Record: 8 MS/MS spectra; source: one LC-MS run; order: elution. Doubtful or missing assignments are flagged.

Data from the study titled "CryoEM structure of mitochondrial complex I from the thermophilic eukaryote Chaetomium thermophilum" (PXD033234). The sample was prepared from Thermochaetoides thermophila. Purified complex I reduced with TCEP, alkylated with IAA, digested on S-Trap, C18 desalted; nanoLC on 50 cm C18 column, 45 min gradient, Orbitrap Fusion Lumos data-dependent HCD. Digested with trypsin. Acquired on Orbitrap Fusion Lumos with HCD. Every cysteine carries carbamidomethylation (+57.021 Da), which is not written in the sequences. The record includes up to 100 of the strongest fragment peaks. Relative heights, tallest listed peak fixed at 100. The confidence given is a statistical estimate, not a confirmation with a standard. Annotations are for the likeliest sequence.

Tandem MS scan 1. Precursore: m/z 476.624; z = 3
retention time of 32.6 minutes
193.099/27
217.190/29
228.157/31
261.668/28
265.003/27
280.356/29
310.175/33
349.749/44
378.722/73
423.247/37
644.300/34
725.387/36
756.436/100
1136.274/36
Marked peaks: 756.436 = b7+, 378.722 = b7++
Sequence: NVETALKLGTLLR, weak, 60%

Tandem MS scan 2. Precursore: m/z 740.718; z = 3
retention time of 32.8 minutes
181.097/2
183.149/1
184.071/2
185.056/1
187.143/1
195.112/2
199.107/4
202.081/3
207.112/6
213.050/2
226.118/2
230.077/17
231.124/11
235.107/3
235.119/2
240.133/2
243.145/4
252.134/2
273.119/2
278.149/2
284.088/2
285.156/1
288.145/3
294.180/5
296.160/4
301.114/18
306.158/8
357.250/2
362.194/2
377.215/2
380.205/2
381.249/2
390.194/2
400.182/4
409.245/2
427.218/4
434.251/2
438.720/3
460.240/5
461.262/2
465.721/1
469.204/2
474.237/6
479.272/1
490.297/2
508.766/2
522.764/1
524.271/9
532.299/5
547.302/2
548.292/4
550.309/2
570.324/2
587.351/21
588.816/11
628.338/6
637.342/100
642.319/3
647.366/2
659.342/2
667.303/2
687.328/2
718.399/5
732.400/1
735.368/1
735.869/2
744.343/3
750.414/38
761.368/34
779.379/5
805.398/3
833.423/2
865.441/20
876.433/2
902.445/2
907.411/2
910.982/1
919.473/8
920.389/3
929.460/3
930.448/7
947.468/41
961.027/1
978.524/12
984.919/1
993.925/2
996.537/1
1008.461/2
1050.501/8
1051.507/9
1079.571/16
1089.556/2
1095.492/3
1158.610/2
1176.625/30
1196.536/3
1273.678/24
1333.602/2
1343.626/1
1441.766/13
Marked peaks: 377.215 = y3+ +TTR, 490.297 = y4+ +L, 587.351 = y5+ +P, 294.180 = y5++, 750.414 = y6+ +Y, 865.441 = y7+ +D, 978.524 = y8+ +I, 1079.571 = y9+ +T, 1176.625 = y10+ +P, 588.816 = y10++, 1273.678 = y11+ +P, 637.342 = y11++, 1441.766 = y13+ +PA, 910.982 = y16++ +NKH, 230.077 = b2+ +ND, 301.114 = b3+ +A, 400.182 = b4+ +V, 642.319 = b6+ +NK, 779.379 = b7+ +H, 390.194 = b7++, 876.433 = b8+ +P, 438.720 = b8++, 947.468 = b9+ +A, 474.237 = b9++, 522.764 = b10++ +P, 735.869 = b14++, 570.324 = y5-NH3+, 732.400 = y6-H2O+, 1158.610 = y10-H2O+, 628.338 = y11-H2O++, 213.050 = b2-NH3+, 284.088 = b3-NH3+, 761.368 = b7-H2O+, 929.460 = b9-H2O+, 930.448 = b9-NH3+, 465.721 = b9-NH3++, 202.081 = a2+, 273.119 = a3+, 919.473 = a9+, 181.097 = int PT-H2O, 195.112 = int PP, 199.107 = int PT, 235.119 = int HP, 243.145 = int NK, 278.149 = int PPT-H2O, 285.156 = int AVN, 296.160 = int PPT, 306.158 = int HPA, 380.205 = int NKH, 409.245 = int PPTI, 427.218 = int PTID, 434.251 = int KHPA, 479.272 = int VNKH, 524.271 = int PPTID
Sequence: NDAVNKHPAPPTIDYPLTTR, very strong, 99%
Chemical formula: C98H154N28O31; Monoisotopic mass: 2219.1335 Da; Intensity explained: 81%; Order not shown by the fragments: N1-D2, N5-K6, T18-R20

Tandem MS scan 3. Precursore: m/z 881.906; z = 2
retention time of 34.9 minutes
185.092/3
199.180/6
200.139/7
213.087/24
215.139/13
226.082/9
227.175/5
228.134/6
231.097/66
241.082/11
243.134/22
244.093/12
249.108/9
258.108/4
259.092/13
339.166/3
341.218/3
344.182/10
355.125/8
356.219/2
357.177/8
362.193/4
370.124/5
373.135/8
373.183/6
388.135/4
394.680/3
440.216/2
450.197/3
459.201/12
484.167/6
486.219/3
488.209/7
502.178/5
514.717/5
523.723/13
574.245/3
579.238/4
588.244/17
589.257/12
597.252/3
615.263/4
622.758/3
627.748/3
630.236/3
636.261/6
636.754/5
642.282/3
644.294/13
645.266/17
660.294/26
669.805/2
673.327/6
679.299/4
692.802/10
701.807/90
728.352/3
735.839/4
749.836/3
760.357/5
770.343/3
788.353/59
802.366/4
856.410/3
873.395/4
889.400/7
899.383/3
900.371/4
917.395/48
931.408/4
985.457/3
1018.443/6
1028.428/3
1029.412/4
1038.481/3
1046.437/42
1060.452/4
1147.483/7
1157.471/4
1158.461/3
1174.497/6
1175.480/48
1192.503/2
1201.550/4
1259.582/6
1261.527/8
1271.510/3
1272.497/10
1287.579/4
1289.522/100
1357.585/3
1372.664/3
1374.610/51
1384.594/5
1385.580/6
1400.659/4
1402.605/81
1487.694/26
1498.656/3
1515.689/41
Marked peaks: 1038.481 = y9+, 1201.550 = y10+ +Y, 669.805 = y11++ +H, 679.299 = y6-NH3+, 873.395 = precursor-NH3++
Sequence: [Gln->pyro-Glu]-QLAEHYENVSAYEAR, weak, 60%
Apparently also in the isolation window: DTRDTAQEEENLIET [z=2] - 249.108 = y2+, 362.193 = y3+, 373.183 = b3+, 488.209 = b4+, 589.257 = b5+, 660.294 = b6+, 788.353 = b7+, 917.395 = b8+, 1046.437 = b9+, 1175.480 = b10+, 1289.522 = b11+, 1402.605 = b12+, 1515.689 = b13+

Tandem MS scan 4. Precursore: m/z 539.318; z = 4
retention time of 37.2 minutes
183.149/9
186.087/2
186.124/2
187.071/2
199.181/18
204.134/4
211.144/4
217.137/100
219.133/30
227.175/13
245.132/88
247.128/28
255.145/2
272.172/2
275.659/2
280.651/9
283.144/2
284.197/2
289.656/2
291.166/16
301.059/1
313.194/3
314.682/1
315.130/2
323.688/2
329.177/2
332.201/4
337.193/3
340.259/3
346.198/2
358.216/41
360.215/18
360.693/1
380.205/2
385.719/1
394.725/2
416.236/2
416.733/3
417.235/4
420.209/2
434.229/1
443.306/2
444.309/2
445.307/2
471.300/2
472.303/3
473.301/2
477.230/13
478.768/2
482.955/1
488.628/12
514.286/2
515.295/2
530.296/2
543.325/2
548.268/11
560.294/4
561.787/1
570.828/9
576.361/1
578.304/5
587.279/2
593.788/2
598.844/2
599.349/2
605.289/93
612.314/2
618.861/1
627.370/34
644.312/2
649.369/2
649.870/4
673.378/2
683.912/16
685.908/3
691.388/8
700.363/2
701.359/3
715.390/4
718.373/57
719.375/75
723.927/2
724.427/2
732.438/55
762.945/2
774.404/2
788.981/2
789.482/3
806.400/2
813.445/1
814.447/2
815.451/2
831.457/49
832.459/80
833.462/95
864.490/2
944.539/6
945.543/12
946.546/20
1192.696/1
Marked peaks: 272.172 = y2+ +PR, 543.325 = y5+ +GTI, 514.286 = y9++, 570.828 = y10++ +L, 627.370 = y11++ +L, 683.912 = y12++ +I, 732.438 = y13++ +P, 488.628 = y13+++, 788.981 = y14++ +I, 380.205 = b3+ +KHN, 578.304 = b5+ +PT, 289.656 = b5++, 691.388 = b6+ +I, 346.198 = b6++, 394.725 = b7++ +P, 255.145 = y2-NH3+, 618.861 = y11-NH3++, 723.927 = y13-NH3++, 560.294 = b5-H2O+, 280.651 = b5-H2O++, 673.378 = b6-H2O+, 337.193 = b6-H2O++, 385.719 = b7-H2O++, 724.427 = y13-NH3++ 13C, 789.482 = y14++ 13C
Sequence: KHNPTIPILLREAQGTIPR, very strong, 99%
Chemical formula: C96H164N30O26; Monoisotopic mass: 2153.2433 Da; Intensity explained: 16%; Order not shown by the fragments: K1-N3, P4-T5, R11-Q14, G15-I17, P18-R19
Apparently also in the isolation window: MLLLGAGESGK [z=2] - 204.134 = y2+, 245.132 = b2+, 291.166 = y3+, 358.216 = b3+, 420.209 = y4+, 471.300 = b4+, 477.230 = y5+, 548.268 = y6+, 605.289 = y7+, 718.373 = y8+, 831.457 = y9+, 944.539 = y10+

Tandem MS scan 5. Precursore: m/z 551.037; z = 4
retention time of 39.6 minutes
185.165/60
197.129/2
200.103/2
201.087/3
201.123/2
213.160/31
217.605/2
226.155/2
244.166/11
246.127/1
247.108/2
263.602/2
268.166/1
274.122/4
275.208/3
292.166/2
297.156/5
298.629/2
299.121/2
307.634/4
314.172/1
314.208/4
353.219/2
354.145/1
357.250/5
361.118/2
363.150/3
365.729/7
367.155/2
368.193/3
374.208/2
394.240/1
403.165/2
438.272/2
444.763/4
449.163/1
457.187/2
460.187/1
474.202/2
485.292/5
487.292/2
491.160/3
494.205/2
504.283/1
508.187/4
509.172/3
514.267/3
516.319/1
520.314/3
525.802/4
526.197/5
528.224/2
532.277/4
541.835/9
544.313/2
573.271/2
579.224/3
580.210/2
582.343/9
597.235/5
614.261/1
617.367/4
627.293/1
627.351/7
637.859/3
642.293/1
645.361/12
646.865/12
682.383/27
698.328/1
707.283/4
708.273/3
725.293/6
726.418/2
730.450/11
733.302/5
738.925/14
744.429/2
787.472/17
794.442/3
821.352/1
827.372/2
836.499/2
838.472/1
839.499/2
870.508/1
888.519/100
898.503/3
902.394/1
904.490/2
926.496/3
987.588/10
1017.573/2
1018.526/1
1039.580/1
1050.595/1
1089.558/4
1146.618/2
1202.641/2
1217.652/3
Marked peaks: 275.208 = y2+ +KK, 438.272 = y3+ +Y, 836.499 = y6+ +REI, 1050.595 = y8+ +VD, 525.802 = y8++, 582.343 = y9++ +L, 646.865 = y10++ +E, 682.383 = y11++ +A, 738.925 = y12++ +I, 838.472 = y14++ +AQ, 526.197 = b4+, 597.235 = b5+ +A, 725.293 = b6+ +Q, 637.859 = y10-H2O++, 794.442 = y13-NH3++, 274.122 = b2-H2O+, 508.187 = b4-H2O+, 509.172 = b4-NH3+, 579.224 = b5-H2O+, 580.210 = b5-NH3+, 707.283 = b6-H2O+, 708.273 = b6-NH3+, 821.352 = b7-NH3+, 314.172 = int IAE
Sequence: QYSM[Oxidation]AQIAELVDREIYKK, very strong, 99%
Chemical formula: C97H157N25O31S; Monoisotopic mass: 2200.1198 Da; Intensity explained: 22%; Order not shown by the fragments: Q1-M4, V11-D12, R13-I15
Apparently also in the isolation window: IVTGPLYLPK [z=2] - 213.160 = b2+, 244.166 = y2+, 314.208 = b3+, 357.250 = y3+, 520.314 = y4+, 730.450 = y6+, 744.429 = b7+, 787.472 = y7+, 888.519 = y8+, 987.588 = y9+

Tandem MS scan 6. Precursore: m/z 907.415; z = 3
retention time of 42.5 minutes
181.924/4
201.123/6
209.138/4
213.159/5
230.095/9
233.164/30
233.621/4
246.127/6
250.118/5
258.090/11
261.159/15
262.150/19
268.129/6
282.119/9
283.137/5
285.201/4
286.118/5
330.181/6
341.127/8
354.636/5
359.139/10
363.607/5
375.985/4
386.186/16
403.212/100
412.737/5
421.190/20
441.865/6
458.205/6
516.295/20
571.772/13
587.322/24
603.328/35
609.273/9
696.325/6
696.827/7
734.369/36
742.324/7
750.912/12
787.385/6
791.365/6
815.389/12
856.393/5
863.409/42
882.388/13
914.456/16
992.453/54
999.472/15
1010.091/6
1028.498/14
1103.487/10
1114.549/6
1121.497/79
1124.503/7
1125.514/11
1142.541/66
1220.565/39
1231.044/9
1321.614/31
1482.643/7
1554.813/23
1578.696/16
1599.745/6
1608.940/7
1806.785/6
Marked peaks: 403.212 = y3+ +PMR, 516.295 = y4+ +I, 603.328 = y5+ +S, 734.369 = y6+ +M, 863.409 = y7+ +E, 992.453 = y8+ +E, 1121.497 = y9+ +E, 1220.565 = y10+ +V, 1321.614 = y11+ +T, 1578.696 = y13+ +PC, 1806.785 = y15+ +NN, 261.159 = b2+ +LF, 421.190 = b3+ +C, 815.389 = b7+, 914.456 = b8+ +V, 1028.498 = b9+ +N, 1142.541 = b10+ +N, 571.772 = b10++, 1599.745 = b14+, 386.186 = y3-NH3+, 1103.487 = y9-H2O+, 1125.514 = b10-NH3+, 742.324 = b13-NH3++, 791.365 = b14-H2O++, 233.164 = a2+, 1114.549 = a10+, 201.123 = int IS, 230.095 = int PC-CO, 258.090 = int PC, 282.119 = int SGH, 341.127 = int PCT-H2O, 359.139 = int PCT, 458.205 = int PCTV
Sequence: LFCISGHVNNPCTVEEEMSIPMR, very strong, 99%
Chemical formula: C114H182N32O37S4; Monoisotopic mass: 2719.2226 Da; Intensity explained: 75%; Order not shown by the fragments: L1-F2, I4-H7, P11-C12, P21-R23

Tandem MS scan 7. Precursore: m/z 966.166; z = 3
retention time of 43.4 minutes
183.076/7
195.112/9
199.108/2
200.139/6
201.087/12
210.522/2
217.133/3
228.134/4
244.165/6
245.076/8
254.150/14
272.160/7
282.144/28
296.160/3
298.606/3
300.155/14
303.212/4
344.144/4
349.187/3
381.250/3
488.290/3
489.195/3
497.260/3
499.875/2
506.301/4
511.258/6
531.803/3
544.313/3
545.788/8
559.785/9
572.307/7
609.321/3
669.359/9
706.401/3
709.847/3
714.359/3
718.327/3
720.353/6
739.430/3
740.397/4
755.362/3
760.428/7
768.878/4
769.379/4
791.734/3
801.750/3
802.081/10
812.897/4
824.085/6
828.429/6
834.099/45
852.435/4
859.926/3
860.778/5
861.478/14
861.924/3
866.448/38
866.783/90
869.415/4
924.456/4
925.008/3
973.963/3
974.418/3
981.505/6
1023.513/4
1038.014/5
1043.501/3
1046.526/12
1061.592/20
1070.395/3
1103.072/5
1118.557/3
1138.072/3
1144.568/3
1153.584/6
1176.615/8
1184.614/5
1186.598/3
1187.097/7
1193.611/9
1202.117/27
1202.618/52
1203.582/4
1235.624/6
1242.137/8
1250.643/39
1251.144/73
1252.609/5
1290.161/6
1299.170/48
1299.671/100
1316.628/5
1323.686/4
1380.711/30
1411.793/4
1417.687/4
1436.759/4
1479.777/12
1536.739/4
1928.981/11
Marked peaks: 303.212 = y2+ +RK, 760.428 = y6+, 861.478 = y7+ +T, 1061.592 = y9+ +SI, 1176.615 = y10+ +D, 1323.686 = y11+ +F, 1380.711 = y12+ +G, 1479.777 = y13+ +V, 740.397 = y13++, 852.435 = y15++ +SH, 1928.981 = y17+ +PQ, 1046.526 = y18++ +Y, 1103.072 = y19++ +I, 1153.584 = y20++ +T, 1202.117 = y21++ +P, 1250.643 = y22++ +P, 1299.170 = y23++ +P, 866.448 = y23+++, 201.087 = b2+ +[Acetyl]-AS, 300.155 = b3+ +V, 1193.611 = b11+, 1038.014 = y18-NH3++, 1242.137 = y22-NH3++, 1290.161 = y23-H2O++, 183.076 = b2-H2O+, 282.144 = b3-H2O+, 272.160 = a3+, 296.160 = int PPT, 572.307 = int PPTIY, 669.359 = int PPPTIY, 866.783 = y23+++ 13C, 1202.618 = y21++ 13C, 1251.144 = y22++ 13C, 1299.671 = y23++ 13C
Sequence: [Acetyl]-ASVPPPTIYPQSHVGFDSITSQIERK, very strong, 99%
Chemical formula: C130H202N34O41; Monoisotopic mass: 2895.4767 Da; Intensity explained: 69%; Order not shown by the fragments: A1-S2, P10-Q11, S12-H13, S18-I19, S21-E24, R25-K26

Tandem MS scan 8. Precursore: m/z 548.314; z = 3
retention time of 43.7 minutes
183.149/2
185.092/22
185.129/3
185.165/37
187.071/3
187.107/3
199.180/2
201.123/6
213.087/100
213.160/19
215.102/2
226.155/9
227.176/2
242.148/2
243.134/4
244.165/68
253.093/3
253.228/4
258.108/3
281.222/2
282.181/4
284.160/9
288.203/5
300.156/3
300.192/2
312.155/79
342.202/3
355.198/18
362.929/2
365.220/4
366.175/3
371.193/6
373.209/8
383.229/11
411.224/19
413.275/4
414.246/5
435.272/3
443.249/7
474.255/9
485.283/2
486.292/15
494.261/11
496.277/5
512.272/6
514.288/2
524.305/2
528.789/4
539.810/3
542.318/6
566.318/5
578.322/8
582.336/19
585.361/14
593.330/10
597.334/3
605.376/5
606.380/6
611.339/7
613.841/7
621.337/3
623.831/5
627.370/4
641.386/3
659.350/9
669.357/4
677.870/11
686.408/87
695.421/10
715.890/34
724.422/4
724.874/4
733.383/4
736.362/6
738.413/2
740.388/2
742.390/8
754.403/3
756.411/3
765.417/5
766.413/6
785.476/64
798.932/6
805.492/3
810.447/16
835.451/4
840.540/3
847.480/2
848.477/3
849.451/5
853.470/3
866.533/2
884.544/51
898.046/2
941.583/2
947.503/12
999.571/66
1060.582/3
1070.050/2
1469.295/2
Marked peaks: 414.246 = y4+, 485.283 = y5+ +A, 582.336 = y6+ +P, 695.421 = y7+ +L, 810.447 = y8+ +D, 947.503 = y9+ +H, 474.255 = y9++, 1060.582 = y10+ +L, 566.318 = y11++ +A, 623.831 = y12++ +D, 659.350 = y13++ +A, 715.890 = y14++ +L, 213.160 = b2+ +LV, 185.165 = a2+
Sequence: LVLADALHDLPAPAAR, very strong, 99%
Chemical formula: C74H123N21O21; Monoisotopic mass: 1641.9202 Da; Intensity explained: 17%; Order not shown by the fragments: L1-V2, P13-R16